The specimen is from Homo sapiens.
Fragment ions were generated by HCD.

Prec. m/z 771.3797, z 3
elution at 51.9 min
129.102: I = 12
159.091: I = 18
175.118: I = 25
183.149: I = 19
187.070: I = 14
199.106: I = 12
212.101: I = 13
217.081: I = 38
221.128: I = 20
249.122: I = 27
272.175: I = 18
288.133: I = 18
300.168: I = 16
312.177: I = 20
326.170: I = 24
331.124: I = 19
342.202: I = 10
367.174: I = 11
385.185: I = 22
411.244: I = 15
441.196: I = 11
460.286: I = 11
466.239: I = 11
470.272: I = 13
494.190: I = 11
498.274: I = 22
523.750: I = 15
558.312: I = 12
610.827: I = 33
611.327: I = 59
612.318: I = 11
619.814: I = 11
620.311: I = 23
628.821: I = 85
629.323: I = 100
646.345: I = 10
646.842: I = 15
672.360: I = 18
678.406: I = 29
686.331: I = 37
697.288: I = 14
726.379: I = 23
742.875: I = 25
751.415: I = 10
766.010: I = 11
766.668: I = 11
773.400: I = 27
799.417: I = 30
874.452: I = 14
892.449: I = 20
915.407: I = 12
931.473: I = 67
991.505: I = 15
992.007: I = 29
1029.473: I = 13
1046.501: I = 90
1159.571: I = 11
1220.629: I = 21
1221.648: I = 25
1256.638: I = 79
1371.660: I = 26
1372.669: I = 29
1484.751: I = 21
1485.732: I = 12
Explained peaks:
175.12 → y1
312.18 → y2
411.24 → y3
558.31 → y4
672.36 → y5
773.40 → y6
874.45 → y7
931.47 → y8
466.24 → y8²⁺
1046.50 → y9
523.75 → y9²⁺
1159.57 → y10
1256.64 → y11
628.82 → y11²⁺
1371.66 → y12
686.33 → y12²⁺
1484.75 → y13
742.88 → y13²⁺
799.42 → y14²⁺
892.45 → y15²⁺
991.51 → y17²⁺
217.08 → b2
331.12 → b3
1029.47 → y9-NH3
619.81 → y11-H2O²⁺
620.31 → y11-NH3²⁺
697.29 → b6-H2O
199.11 → internal-PT
212.10 → internal-NP
272.18 → internal-WI-CO
288.13 → internal-TW
300.17 → internal-WI
326.17 → internal-IDP
342.20 → internal-IID
367.17 → internal-PTW-H2O
385.19 → internal-PTW
441.20 → internal-DPID
726.38 → internal-PTWIID
159.09 → W immonium
629.32 → y11²⁺ M+1
992.01 → y17²⁺ M+1
1372.67 → y12 M+1
Likeliest peptide: TDNPTWIIDPIDGTTNFVHR
Est. probability: 99%
PTMs: none; Formula: C103H154N28O33; Calculated monoisotopic mass: 2311.1233 Da; Matched intensity: 73%; Protein's organism: Homo sapiens; Order not shown by the fragments: T1-D2, P4-T5